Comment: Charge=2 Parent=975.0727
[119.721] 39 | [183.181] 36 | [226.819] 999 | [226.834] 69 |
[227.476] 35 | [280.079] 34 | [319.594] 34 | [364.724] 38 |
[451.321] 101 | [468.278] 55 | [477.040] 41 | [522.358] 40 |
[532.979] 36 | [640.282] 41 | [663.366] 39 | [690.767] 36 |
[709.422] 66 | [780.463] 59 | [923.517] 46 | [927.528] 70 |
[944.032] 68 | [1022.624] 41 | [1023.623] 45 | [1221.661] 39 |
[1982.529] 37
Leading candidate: (tmtpro)-YLQAFPVDFIK(tmtpro)
Assignment confidence: very high, 99%
Not ruled out: -
Modifications: a TMTpro tag on the N-terminus and a TMTpro tag on K11 | Calculated monoisotopic mass: 1948.1319 Da | Mass error: -0.5 ppm | Matched intensity: 22% | Backbone bonds with an ion: 5 of 10 | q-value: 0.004 | Observed mass: 1948.131 Da | Residues the ladder does not order: L2-Q3, P6-I10
Fragment annotation:
451.321	y1
1022.624	y6
468.278	b1
709.422	b3
780.463	b4
927.528	b5
1221.661	b8-NH3
1023.623	y6 isotope

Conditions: Enzyme used for proteolysis: trypsin. Instrument | Orbitrap Fusion Lumos.